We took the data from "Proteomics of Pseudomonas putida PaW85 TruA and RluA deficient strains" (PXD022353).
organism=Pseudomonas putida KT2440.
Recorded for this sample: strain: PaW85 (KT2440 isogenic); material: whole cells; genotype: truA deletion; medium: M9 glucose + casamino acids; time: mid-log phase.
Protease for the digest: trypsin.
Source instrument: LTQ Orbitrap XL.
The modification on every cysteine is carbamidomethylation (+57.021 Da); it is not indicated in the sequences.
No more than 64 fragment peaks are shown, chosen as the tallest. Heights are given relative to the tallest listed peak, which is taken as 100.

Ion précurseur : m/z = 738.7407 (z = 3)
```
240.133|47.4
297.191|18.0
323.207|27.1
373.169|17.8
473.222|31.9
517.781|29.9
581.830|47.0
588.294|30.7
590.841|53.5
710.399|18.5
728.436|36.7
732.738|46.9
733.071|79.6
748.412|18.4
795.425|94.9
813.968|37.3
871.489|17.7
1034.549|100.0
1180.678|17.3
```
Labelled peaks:
473.222  y4
795.425  y7
1034.549  y10
517.781  y10 2+
581.830  y11 2+
813.968  y16 2+
373.169  b3
588.294  b5
1180.678  b11
590.841  b11 2+
710.399  b14 2+
871.489  b17 2+
240.133  b2-H2O
732.738  prec-H2O 3+
733.071  prec-NH3 3+
297.191  KPA internal
323.207  PPK internal
First choice: EKDSKPAKPAKPAAPPKPLED
Confidence in the match: very likely
PTMs: none | Chemical formula: C99H164N26O31 | Calculated mass: 2213.2056 Da | Precursor error: -2.4 ppm | Cleavages seen: 6 of 20 | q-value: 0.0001 | From protein: DUF4174 domain-containing protein (PP_2396, Q88K95) | Location: 173-193 | Taxon: Pseudomonas putida | Order taken from the database: E1-D3, S4-K5, P6-A10, P12-A14, P15-K17, P18-D21